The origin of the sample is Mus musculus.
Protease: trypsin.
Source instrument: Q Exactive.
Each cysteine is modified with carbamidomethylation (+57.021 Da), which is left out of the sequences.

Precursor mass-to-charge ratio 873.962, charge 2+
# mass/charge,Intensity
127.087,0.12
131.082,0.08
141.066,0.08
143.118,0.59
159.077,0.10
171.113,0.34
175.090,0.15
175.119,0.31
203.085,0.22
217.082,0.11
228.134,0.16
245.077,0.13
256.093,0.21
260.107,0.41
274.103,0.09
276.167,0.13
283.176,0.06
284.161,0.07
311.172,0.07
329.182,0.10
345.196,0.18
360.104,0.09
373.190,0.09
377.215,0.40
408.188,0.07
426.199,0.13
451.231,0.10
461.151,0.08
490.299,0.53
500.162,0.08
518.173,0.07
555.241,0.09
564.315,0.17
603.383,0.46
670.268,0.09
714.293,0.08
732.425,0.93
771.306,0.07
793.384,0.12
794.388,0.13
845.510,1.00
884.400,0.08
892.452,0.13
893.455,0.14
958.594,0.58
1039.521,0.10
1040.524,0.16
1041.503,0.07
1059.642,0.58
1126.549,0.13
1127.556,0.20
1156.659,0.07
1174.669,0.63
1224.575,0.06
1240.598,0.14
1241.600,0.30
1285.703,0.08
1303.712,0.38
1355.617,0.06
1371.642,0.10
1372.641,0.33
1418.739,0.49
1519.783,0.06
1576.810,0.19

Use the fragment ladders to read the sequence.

For precursor m/z 873.962 and charge 2+: neutral mass 1745.909 Da.

Reading the y ions from the C-terminus, with water plus a proton (19.018) as the start:
y1 175.119: +156.101 = R
y2 276.167: +101.048 = T
y3 377.215: +101.048 = T
y4 490.299: +113.084 = L/I
y5 603.383: +113.084 = L/I
y6 732.425: +129.042 = E
y7 845.510: +113.085 = L/I
y8 958.594: +113.084 = L/I
y9 1059.642: +101.048 = T
y10 1174.669: +115.027 = D
y11 1303.712: +129.043 = E
y12 1418.739: +115.027 = D
y13 1519.783: +101.044 = T
y14 1576.810: +57.027 = G
Going from the last y ion to the whole peptide (MH+): 170.11 = a gap consistent with A + V, or G + L/I

b series read N-terminus first; origin at a proton (1.007):
b2 171.113: +170.106 = a gap consistent with A + V, or G + L/I
b3 228.134: +57.021 = G
b4 329.182: +101.048 = T

Putting the steps together: {170.106}GTDEDTLLELLTTR. This is not a full sequence. Each L may be isoleucine.

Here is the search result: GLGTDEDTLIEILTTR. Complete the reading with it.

The gap of 170.106 is GL, calculated 170.106.
Its calculated mass is 1745.905 Da, and the precursor gives 1745.909.

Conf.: 0.99
Marked peaks: {"175.119": "y(1)", "276.167": "y(2)", "377.215": "y(3)", "490.299": "y(4)", "603.383": "y(5)", "732.425": "y(6)", "845.510": "y(7)", "958.594": "y(8)", "1059.642": "y(9)", "1174.669": "y(10)", "1303.712": "y(11)", "1418.739": "y(12)", "1519.783": "y(13)", "1576.810": "y(14)", "171.113": "b(2)", "228.134": "b(3)", "329.182": "b(4)", "1156.659": "y(10)-H2O", "1285.703": "y(11)-H2O", "311.172": "b(4)-H2O", "426.199": "b(5)-H2O", "555.241": "b(6)-H2O", "670.268": "b(7)-H2O", "884.400": "b(9)-H2O", "143.118": "a(2)", "131.082": "internal GT-CO", "141.066": "internal GT-H2O", "159.077": "internal GT", "217.082": "internal TD", "245.077": "internal DE", "256.093": "internal GTD-H2O", "274.103": "internal GTD", "360.104": "internal DED", "461.151": "internal TDED"}